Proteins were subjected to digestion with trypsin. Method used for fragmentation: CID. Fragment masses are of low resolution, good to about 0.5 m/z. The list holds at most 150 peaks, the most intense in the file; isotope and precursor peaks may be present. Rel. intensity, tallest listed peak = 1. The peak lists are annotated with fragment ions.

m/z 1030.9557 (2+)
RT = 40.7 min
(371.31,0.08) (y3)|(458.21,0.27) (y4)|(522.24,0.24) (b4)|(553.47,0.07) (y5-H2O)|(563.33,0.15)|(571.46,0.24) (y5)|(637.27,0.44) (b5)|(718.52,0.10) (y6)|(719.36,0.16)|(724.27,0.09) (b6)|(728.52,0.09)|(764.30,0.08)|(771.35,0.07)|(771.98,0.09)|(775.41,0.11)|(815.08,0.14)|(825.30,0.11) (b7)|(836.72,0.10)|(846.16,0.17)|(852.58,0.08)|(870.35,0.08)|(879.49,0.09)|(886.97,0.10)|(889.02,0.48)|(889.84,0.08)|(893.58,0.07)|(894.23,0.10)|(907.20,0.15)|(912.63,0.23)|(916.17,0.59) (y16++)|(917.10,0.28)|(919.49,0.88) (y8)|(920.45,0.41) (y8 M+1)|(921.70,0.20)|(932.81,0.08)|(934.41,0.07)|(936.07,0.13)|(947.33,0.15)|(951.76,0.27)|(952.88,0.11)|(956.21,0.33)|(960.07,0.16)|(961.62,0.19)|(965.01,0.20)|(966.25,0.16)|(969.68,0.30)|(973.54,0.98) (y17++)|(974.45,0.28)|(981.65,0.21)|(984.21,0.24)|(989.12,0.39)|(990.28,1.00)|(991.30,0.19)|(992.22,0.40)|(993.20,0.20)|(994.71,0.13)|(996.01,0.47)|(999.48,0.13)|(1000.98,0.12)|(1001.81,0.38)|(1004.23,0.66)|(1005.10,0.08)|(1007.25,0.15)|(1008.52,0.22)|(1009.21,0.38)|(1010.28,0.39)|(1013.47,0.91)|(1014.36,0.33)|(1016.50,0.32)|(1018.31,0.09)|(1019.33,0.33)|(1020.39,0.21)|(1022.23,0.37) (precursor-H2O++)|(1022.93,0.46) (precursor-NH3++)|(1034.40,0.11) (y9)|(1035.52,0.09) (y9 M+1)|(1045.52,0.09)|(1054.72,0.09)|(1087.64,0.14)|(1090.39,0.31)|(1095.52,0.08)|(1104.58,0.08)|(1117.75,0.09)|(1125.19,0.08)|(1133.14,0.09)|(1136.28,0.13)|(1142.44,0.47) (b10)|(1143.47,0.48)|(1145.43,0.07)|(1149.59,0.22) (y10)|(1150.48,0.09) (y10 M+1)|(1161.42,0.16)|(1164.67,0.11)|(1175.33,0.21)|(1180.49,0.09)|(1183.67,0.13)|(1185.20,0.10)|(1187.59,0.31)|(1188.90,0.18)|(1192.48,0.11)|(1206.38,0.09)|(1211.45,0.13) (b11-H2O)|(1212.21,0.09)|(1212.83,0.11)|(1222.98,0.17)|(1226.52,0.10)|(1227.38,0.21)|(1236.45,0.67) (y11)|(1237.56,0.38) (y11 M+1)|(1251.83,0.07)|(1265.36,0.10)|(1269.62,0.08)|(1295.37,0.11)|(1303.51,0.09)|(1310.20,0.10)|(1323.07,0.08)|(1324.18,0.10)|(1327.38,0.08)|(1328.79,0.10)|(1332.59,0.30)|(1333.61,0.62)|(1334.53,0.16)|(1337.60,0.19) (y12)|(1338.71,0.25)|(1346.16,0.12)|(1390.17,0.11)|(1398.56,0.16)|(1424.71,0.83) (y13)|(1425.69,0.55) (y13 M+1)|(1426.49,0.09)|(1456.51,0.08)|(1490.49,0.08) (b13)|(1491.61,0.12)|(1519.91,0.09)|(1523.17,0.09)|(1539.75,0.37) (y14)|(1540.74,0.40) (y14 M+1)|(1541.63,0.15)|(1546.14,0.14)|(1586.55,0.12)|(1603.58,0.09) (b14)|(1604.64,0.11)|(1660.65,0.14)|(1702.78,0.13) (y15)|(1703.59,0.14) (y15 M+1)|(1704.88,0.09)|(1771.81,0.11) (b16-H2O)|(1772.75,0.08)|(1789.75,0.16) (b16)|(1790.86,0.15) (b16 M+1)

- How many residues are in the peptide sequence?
  Its length is 18 residues.

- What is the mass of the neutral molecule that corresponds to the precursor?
  Mass (neutral) 2059.897 Da, computed as (m/z − 1.00728) × 2.

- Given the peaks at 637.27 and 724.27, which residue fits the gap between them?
  The difference is 87.00, which corresponds to serine (S), residue mass 87.03.

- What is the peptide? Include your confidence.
  DDKYDSTSDDSNFLSVPR (very strong)

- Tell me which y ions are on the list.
  y3, y4, y5, y6, y8, y9, y10, y11, y12, y13, y14, y15, y16 and y17.